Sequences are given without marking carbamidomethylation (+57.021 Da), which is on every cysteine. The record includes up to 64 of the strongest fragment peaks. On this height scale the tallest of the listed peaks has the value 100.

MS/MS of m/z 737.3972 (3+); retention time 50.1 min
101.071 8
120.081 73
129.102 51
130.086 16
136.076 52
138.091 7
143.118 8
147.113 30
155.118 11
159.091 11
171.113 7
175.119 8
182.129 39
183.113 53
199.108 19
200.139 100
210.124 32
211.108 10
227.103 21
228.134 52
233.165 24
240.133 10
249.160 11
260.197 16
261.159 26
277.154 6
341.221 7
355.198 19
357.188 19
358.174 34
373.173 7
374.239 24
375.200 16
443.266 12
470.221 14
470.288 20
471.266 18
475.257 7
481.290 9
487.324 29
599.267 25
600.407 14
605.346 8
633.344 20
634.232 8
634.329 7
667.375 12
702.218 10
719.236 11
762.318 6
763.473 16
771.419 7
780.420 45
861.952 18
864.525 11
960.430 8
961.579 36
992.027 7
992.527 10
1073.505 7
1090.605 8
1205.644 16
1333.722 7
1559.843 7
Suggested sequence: QVFLYPEKDEPTYILNIK (prob. 0.99)
Modifications: none | Chemical formula: C105H160N22O30 | Calculated mass: 2209.1671 Da | Mass error: +1.2 ppm | Share of listed intensity explained: 81% | Backbone bonds with an ion: 15 of 17 | Precursor neutral mass: 2209.170 Da | Order not fixed by the main ion series: Q1-V2, P6-E7
Identified fragments: 101.07 (a1); 120.08 (imm F); 129.10 (y1-H2O); 130.09 (y1-NH3); 136.08 (imm Y); 147.11 (y1); 171.11 (PT-CO internal); 199.11 (PT internal); 200.14 (a2); 210.12 (b2-H2O); 211.11 (b2-NH3); 227.10 (PE internal); 228.13 (b2); 233.17 (FL-CO internal); 249.16 (LY-CO internal); 260.20 (y2); 261.16 (FL internal); 277.15 (LY internal); 355.20 (PEK internal); 357.19 (b3-H2O); 358.17 (b3-NH3); 373.17 (EKD internal); 374.24 (y3); 375.20 (b3); 470.22 (PEKD internal); 471.27 (b4-NH3); 475.26 (PTYI internal); 481.29 (y8^2+); 487.32 (y4); 599.27 (PEKDE internal); 600.41 (y5); 633.34 (b5-H2O); 634.33 (b5-NH3); 667.38 (y11^2+); 763.47 (y6); 771.42 (y13-H2O^2+); 780.42 (y13^2+); 861.95 (y14^2+); 864.53 (y7); 961.58 (y8); 992.03 (y16^2+); 992.53 (y16^2+ iso1); 1090.61 (y9); 1205.64 (y10); 1333.72 (y11); 1559.84 (y13)

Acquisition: Enzymatic digestion was performed using trypsin. MS/MS acquired on Q Exactive HF-X.